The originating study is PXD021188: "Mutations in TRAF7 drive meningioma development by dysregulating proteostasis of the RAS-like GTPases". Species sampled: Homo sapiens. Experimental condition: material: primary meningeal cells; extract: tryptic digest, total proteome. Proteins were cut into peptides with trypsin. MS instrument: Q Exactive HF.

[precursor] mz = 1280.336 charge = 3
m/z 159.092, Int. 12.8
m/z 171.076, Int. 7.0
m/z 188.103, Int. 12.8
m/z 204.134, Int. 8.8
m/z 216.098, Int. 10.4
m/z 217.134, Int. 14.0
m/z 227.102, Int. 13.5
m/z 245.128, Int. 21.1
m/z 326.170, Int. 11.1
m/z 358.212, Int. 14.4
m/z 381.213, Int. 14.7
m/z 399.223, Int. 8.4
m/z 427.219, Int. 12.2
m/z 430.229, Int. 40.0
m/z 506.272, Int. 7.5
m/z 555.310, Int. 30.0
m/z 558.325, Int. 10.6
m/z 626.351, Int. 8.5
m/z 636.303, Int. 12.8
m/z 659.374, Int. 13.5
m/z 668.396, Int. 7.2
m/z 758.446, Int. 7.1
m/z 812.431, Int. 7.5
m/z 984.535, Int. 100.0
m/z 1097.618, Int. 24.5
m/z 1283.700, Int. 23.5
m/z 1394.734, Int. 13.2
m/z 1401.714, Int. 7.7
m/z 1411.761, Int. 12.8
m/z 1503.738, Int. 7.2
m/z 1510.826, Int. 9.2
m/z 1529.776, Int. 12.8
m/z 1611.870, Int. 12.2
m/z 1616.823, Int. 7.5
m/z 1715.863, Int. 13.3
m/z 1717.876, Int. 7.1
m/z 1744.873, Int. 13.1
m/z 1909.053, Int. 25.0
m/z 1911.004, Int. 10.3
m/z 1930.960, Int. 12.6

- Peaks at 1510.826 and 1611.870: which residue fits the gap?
  A gap of 101.044 fits threonine (T), residue mass 101.048.

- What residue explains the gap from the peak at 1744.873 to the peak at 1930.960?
  A residue mass of 186.079, that of tryptophan (W), matches the observed gap of 186.087.

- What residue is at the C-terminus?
  Lysine, symbol K.

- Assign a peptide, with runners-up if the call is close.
  NTPFLYDLVMTHALQWPSLTVQWLPEVTKPEGK, probability 0.99

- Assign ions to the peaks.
  204.13	y2
430.23	y4
558.33	y5
659.37	y6
758.45	y7
984.54	y9
1097.62	y10
1283.70	y11
1411.76	y12
1510.83	y13
1611.87	y14
1909.05	y17
216.10	b2
1503.74	b13
1616.82	b14
1744.87	b15
1930.96	b16
1394.73	y12-NH3
188.10	a2
217.13	internal PF-CO
227.10	internal PE
245.13	internal PF
326.17	internal PEV
358.21	internal PFL
399.22	internal PSLT
427.22	internal PEVT
555.31	internal PEVTK
626.35	internal PSLTVQ
636.30	internal PFLYD
159.09	Imm-W

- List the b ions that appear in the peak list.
  b2, b13, b14, b15 and b16.

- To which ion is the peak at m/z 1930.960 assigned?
  The signal at m/z 1930.960 is annotated b16: the first 16 residues (NTPFLYDLVMTHALQW), charge 1+.

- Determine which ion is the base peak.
  Assignment for m/z 984.535: y9, i.e. the last 9 residues (PEVTKPEGK), charge 1+.